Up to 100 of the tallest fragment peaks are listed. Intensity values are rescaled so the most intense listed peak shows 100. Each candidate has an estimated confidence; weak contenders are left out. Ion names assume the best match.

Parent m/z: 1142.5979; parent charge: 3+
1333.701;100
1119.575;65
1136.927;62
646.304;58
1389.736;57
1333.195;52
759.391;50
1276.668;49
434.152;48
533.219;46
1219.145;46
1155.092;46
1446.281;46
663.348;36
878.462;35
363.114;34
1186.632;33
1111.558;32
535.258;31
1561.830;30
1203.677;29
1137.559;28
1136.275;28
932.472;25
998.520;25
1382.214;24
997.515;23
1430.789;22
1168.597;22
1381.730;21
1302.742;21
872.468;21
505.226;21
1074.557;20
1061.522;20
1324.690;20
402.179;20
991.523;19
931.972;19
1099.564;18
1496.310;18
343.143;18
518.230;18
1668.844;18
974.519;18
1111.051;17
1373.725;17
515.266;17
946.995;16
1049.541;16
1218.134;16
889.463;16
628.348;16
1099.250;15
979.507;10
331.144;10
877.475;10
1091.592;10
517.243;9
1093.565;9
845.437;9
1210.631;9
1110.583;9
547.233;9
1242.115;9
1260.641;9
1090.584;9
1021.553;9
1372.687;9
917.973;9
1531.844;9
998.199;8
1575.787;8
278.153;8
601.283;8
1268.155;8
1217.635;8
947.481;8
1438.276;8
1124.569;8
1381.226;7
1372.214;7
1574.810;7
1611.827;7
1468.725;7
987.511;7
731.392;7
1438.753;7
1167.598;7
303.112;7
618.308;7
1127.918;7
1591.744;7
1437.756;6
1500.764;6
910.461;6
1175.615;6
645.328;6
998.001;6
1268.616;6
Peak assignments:
278.15 y2
535.26 y4
663.35 y5
363.11 b3
434.15 b4
533.22 b5
646.30 b6
759.39 b7
872.47 b8
987.51 b9
1186.63 b11
1668.84 b15
931.97 b16(2+)
1382.21 b24(2+)
1574.81 b27(2+)
517.24 y4-H2O
518.23 y4-NH3
645.33 y5-H2O
1111.56 y18-H2O(2+)
1381.73 y23-H2O(2+)
1438.28 y24-H2O(2+)
1438.75 y24-NH3(2+)
1437.76 b25-NH3(2+)
505.23 a5
618.31 a6
731.39 a7
1136.93 p-NH3(3+)
303.11 internal AC(+57.02)A
331.14 internal C(+57.02)AV
402.18 internal AC(+57.02)AV
932.47 b16(2+) 13C
Candidate: MAC(+57.02)AVLLLDKAPTFHH(+57.02)M(+15.99)QVLVNTVKQEMK
Posterior probability: 0.45
Also possible: MAC(+57.02)AVLLLDKAPTFH(+57.02)HM(+15.99)QVLVNTVKQEMK 0.35
Too few site-determining ions to place the modification firmly.
From protein: Vitellogenin (NEMVEDRAFT_v1g205229, A7S177) | Location: 632-660 | Protein's organism: Nematostella vectensis | Observed mass: 3424.772 Da

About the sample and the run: The biological material was derived from Nematostella vectensis. The peptides result from digestion with trypsin. Acquisition details: instrument Q Exactive, fragmentation HCD.